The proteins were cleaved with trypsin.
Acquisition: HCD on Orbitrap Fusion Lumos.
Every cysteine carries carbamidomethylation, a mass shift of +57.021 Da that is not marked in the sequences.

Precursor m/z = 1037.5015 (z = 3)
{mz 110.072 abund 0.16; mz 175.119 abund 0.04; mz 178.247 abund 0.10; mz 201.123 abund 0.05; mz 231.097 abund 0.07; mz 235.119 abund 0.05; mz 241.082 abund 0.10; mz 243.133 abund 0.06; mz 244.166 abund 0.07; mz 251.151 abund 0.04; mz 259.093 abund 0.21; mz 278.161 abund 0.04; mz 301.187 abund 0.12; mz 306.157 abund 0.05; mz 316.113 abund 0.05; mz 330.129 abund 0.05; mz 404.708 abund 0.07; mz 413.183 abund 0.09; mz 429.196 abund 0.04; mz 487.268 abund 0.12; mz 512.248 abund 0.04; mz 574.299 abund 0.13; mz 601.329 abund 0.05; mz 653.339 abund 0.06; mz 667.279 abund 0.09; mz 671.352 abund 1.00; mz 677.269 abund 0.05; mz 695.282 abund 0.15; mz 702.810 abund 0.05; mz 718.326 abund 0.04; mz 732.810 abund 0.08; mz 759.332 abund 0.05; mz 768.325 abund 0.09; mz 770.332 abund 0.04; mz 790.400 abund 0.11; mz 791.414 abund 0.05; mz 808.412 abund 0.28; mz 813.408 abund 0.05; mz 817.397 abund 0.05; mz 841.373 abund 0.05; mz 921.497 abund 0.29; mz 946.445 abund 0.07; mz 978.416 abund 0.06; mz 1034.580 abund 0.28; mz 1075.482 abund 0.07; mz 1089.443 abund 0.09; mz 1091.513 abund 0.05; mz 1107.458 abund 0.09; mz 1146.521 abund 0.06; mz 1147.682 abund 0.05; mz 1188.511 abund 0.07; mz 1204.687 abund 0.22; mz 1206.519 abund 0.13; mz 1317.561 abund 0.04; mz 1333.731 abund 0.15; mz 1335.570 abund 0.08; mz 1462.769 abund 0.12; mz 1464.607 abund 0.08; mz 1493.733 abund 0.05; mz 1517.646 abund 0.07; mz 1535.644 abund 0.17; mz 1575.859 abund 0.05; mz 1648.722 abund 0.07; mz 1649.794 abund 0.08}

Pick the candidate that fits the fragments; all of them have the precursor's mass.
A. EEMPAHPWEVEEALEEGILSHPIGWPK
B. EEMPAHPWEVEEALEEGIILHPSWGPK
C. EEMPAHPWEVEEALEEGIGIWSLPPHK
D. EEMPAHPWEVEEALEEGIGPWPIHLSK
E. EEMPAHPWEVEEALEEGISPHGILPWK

B
Ion types: b and y; matched: 20 for A, 24 for B, 17 for C, 17 for D and 17 for E.

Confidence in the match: firm
Interpreted peaks: 110.072 [immonium H], 231.097 [a2], 235.119 [int. HP], 241.082 [b2-18], 243.133 [int. LE], 244.166 [y2], 251.151 [int. LH], 259.093 [b2], 301.187 [y3], 306.157 [int. PAH], 316.113 [int. EEG], 330.129 [int. EEA], 404.708 [y7^2], 413.183 [int. PWE], 429.196 [int. VEEA], 487.268 [y4], 512.248 [int. PWEV], 574.299 [y5], 653.339 [y6-18], 671.352 [y6], 677.269 [b6-18], 695.282 [b6], 732.810 [b12^2], 759.332 [b13-18^2], 768.325 [b13^2], 770.332 [int. PWEVEE], 790.400 [y7-18], 808.412 [y7], 921.497 [y8], 978.416 [b8], 1034.580 [y9], 1089.443 [b9-18], 1107.458 [b9], 1188.511 [b10-18], 1204.687 [y11], 1206.519 [b10], 1317.561 [b11-18], 1333.731 [y12], 1335.570 [b11], 1462.769 [y13], 1464.607 [b12], 1517.646 [b13-18], 1535.644 [b13], 1575.859 [y14], 1648.722 [b14]
Apparently also in the isolation window: QIAIGVTTSLFMPDEPLSR, 2+, precursor 1038.04. Ions: 175.119 [y1], 601.329 [y5], 813.408 [y7], 1091.513 [y9], 1493.733 [y13]